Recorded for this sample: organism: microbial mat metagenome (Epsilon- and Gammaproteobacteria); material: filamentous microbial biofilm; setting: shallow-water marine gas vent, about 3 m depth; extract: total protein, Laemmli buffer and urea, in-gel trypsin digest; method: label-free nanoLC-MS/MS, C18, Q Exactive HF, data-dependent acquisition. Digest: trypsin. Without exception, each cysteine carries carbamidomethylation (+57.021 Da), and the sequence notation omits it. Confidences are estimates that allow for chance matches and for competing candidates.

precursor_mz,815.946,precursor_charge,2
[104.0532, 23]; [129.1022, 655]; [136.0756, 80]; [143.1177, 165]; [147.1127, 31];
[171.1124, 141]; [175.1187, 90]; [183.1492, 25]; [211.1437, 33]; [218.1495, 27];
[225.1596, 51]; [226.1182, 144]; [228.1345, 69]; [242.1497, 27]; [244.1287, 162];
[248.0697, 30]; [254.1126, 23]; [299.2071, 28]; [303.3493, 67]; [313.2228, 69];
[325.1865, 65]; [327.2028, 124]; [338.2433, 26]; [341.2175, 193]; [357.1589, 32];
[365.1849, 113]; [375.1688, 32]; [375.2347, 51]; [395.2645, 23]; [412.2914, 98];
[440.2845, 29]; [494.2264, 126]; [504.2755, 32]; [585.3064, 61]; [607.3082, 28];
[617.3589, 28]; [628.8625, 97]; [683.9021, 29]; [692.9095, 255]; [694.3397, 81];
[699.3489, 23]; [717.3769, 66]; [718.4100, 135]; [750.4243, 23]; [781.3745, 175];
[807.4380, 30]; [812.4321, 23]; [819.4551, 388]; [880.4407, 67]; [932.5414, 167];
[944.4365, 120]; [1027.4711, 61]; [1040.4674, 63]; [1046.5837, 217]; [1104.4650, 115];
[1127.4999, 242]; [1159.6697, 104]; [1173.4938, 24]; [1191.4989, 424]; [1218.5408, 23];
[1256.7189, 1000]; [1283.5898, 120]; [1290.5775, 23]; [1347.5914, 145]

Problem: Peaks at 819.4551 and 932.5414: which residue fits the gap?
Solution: The gap amounts to 113.0863; the matching residue is leucine or isoleucine (L/I) at residue mass 113.0841.

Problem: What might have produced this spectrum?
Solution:
- MDKPLNITTIETVR: 99%

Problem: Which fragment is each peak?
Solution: 104.05 [Imm-M]; 175.12 [y1+]; 325.19 [internal PLN]; 357.16 [b3-H2O+]; 375.17 [b3+]; 375.23 [y3+]; 504.28 [y4+]; 585.31 [b5+]; 617.36 [y5+]; 628.86 [y11++]; 683.90 [y12-H2O++]; 692.91 [y12++]; 699.35 [b6+]; 718.41 [y6+]; 750.42 [y13++]; 807.44 [p-NH3++]; 812.43 [b7+]; 819.46 [y7+]; 932.54 [y8+]; 1046.58 [y9+]; 1159.67 [y10+]; 1256.72 [y11+]
Probable second peptide in the scan: GIIGVSCYSSIEM[+15.9949]AK [z=2] - 147.11 [y1+]; 171.11 [b2+]; 218.15 [y2+]; 341.22 [b4+]; 365.18 [y3+]; 440.28 [b5+]; 494.23 [y4+]; 607.31 [y5+]; 694.34 [y6+]; 781.37 [y7+]; 944.44 [y8+]; 1104.47 [y9+]; 1191.50 [y10+]; 1290.58 [y11+]; 1347.59 [y12+]